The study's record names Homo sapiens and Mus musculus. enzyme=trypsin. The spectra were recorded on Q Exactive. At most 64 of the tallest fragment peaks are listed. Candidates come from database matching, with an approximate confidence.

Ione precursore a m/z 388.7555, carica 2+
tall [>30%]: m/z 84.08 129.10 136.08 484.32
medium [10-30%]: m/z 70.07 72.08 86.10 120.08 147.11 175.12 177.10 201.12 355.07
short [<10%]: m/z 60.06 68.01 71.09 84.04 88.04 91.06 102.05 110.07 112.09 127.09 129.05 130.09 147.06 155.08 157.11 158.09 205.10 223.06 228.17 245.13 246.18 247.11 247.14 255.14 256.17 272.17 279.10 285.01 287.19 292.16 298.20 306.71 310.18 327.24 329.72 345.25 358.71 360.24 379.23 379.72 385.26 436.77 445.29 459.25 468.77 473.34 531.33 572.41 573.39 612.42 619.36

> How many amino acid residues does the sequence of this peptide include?
Peptide length = 7 residues.

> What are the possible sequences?
- GFVKVVK - 0.99

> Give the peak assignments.
y1 +K = 147.11, y2 +V = 246.18, y3 +V = 345.25, y4 +K = 473.34, y5 +V = 572.41, y6 2+ +F = 360.24, b2 +GF = 205.10, b5 +VKV = 531.33, y1-H2O = 129.10, y1-NH3 = 130.09, y2-H2O = 228.17, y3-H2O = 327.24, a2 = 177.10, imm. V = 72.08, imm. K-NH3 = 84.08, imm. F = 120.08

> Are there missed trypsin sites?
Missed after K4; count 1.

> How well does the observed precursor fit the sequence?
From the calculated m/z, 388.7551, an error of +1.1 ppm follows.

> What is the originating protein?
Large ribosomal subunit protein uL18 (RPL5, P46777, Homo sapiens), residues 2 to 8; the same sequence is also encoded elsewhere (other genes: 1).